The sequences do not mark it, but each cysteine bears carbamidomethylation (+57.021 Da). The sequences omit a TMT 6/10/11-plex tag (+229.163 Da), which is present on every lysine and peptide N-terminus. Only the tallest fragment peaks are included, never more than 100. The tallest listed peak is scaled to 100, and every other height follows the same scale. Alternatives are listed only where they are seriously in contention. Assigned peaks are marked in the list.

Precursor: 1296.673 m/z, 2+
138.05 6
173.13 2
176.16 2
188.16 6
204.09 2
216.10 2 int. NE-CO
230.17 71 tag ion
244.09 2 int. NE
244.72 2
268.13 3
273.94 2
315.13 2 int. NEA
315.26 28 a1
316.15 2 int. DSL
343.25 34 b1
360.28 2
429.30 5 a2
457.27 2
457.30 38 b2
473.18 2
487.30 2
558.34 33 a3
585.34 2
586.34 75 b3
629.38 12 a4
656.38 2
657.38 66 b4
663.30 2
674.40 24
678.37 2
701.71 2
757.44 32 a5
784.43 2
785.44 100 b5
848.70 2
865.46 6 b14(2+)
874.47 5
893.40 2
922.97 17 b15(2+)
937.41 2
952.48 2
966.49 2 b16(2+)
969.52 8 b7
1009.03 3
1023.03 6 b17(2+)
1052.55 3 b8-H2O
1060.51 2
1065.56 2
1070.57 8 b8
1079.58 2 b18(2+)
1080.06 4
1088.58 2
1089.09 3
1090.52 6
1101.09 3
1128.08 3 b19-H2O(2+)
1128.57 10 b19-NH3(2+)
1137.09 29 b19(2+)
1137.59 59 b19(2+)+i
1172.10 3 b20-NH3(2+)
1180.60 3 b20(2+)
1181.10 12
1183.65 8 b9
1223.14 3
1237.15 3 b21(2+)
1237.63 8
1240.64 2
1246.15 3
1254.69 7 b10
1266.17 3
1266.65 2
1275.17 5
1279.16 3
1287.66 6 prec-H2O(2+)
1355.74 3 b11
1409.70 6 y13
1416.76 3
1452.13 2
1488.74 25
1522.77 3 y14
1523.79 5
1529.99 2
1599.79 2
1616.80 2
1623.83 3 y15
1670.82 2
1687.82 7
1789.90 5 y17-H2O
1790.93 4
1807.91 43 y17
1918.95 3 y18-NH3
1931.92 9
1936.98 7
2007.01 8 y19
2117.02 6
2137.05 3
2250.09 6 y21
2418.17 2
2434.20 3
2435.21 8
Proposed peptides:
* LNEAQPSTIATSMRDSLIDSLT	0.99
Modifications: only the fixed ones | Chemical formula: C106[13C]4H187N28[15N]O40S | Monoisotopic mass: 2591.3315 Da | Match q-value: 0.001 | Organism: Homo sapiens | Precursor neutral mass: 2591.331 Da | Order taken from the database: P6-S7, S12-R14

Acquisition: The sample originates from Homo sapiens. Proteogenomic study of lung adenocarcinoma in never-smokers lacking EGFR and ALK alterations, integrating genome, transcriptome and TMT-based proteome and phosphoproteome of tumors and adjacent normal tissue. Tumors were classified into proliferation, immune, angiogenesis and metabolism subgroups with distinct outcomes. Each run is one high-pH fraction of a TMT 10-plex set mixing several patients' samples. Experimental condition: material: lung tissue; clinical group: never-smoker lung adenocarcinoma without EGFR or ALK alteration; extract: tryptic peptides, high-pH reversed-phase fraction, global proteome; fraction: 17. Proteins were cut into peptides with trypsin. Which instrument and fragmentation? Q Exactive and HCD.